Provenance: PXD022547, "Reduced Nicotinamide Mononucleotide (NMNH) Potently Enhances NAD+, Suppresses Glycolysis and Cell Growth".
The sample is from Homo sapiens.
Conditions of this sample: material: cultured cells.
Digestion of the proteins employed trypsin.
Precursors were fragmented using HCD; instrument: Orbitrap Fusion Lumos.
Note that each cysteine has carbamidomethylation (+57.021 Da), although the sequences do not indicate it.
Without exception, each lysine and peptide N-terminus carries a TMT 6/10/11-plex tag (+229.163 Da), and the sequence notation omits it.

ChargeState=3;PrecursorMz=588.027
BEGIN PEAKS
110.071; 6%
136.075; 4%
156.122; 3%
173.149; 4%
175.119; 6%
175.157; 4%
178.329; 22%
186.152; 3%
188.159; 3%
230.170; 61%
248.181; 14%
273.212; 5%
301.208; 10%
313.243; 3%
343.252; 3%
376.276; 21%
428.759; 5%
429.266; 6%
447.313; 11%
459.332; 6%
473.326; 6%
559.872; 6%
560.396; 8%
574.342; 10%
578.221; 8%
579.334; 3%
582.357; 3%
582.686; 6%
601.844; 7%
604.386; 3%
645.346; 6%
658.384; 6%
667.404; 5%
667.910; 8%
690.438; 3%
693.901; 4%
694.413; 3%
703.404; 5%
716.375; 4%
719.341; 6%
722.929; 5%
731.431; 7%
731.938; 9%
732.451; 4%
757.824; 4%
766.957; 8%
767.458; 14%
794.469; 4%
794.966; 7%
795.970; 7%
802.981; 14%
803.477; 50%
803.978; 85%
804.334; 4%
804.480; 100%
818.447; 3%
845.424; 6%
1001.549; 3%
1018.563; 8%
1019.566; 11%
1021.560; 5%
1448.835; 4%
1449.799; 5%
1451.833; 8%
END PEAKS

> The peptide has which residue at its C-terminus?
Lysine (K).

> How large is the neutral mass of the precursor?
Neutral mass = 3 × (m/z − 1.00728) = 1761.059 Da.

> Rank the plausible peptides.
  AQSEAEKLAK (99%)

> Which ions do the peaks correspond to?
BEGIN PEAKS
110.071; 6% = ?
136.075; 4% = ?
156.122; 3% = ?
173.149; 4% = ?
175.119; 6% = ?
175.157; 4% = ?
178.329; 22% = ?
186.152; 3% = ?
188.159; 3% = ?
230.170; 61% = tag ion
248.181; 14% = ?
273.212; 5% = a1
301.208; 10% = b1
313.243; 3% = ?
343.252; 3% = ?
376.276; 21% = y1
428.759; 5% = ?
429.266; 6% = b2
447.313; 11% = y2
459.332; 6% = y4^2+
473.326; 6% = ?
559.872; 6% = ?
560.396; 8% = y3
574.342; 10% = ?
578.221; 8% = ?
579.334; 3% = ?
582.357; 3% = p-17^3+
582.686; 6% = p-17^3+ M+1
601.844; 7% = b7^2+
604.386; 3% = ?
645.346; 6% = b4
658.384; 6% = b8^2+
667.404; 5% = y8^2+
667.910; 8% = y8^2+ M+1
690.438; 3% = ?
693.901; 4% = b9^2+
694.413; 3% = ?
703.404; 5% = ?
716.375; 4% = b5
719.341; 6% = ?
722.929; 5% = y9-17^2+
731.431; 7% = y9^2+
731.938; 9% = y9^2+ M+1
732.451; 4% = ?
757.824; 4% = ?
766.957; 8% = ?
767.458; 14% = ?
794.469; 4% = ?
794.966; 7% = ?
795.970; 7% = ?
802.981; 14% = ?
803.477; 50% = ?
803.978; 85% = ?
804.334; 4% = ?
804.480; 100% = ?
818.447; 3% = ?
845.424; 6% = b6
1001.549; 3% = ?
1018.563; 8% = ?
1019.566; 11% = ?
1021.560; 5% = ?
1448.835; 4% = ?
1449.799; 5% = ?
1451.833; 8% = ?
END PEAKS